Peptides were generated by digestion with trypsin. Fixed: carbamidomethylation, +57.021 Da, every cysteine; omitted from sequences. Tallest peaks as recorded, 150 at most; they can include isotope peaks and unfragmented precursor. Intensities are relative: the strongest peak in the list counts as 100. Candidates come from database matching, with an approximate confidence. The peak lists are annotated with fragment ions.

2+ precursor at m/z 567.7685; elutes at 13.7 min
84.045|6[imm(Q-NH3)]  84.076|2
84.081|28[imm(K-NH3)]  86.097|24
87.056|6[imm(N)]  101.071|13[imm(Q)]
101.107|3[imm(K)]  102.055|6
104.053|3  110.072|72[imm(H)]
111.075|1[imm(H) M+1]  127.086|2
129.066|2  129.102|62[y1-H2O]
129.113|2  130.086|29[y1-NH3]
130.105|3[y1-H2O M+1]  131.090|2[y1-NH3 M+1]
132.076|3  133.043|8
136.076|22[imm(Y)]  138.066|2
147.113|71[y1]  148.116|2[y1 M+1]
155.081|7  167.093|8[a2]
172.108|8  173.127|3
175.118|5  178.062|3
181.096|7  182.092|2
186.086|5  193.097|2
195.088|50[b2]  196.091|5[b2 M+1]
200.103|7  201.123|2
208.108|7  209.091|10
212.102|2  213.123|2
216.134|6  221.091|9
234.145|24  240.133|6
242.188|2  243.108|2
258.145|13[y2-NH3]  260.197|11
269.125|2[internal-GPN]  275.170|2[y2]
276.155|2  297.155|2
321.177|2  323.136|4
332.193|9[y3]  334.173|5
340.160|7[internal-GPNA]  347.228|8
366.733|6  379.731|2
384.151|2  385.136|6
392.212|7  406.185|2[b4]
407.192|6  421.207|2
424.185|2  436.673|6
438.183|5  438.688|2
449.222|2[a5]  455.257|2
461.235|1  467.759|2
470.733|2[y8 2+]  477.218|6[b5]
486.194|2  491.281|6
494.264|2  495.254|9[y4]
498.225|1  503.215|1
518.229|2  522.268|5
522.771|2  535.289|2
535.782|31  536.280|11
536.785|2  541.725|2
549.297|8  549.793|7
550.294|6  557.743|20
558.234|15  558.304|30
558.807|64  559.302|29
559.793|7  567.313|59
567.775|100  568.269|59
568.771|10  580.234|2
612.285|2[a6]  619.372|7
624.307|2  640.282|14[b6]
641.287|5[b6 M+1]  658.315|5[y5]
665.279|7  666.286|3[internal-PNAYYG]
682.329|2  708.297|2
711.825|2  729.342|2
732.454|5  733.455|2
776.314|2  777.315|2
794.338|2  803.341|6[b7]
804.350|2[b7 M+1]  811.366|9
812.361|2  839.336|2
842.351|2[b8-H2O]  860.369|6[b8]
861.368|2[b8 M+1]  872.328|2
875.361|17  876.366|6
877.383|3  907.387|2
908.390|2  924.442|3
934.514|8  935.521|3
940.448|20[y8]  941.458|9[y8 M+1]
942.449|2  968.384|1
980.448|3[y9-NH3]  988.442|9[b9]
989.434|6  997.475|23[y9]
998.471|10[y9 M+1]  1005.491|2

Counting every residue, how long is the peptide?
10 residues in total.

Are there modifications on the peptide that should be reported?
The answer is no.

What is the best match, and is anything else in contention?
- HGPNAYYGQK	99%

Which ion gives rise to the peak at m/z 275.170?
That's y2 at m/z 275.170, in other words the last 2 residues (QK), charge 1+.

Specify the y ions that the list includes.
y1, y2, y3, y4, y5, y8 and y9.

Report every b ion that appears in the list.
b2, b4, b5, b6, b7, b8 and b9.

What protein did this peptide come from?
L-ribulose-5-phosphate 4-epimerase UlaF (ulaF, Q8XDI4, Escherichia coli), residues 219 to 228.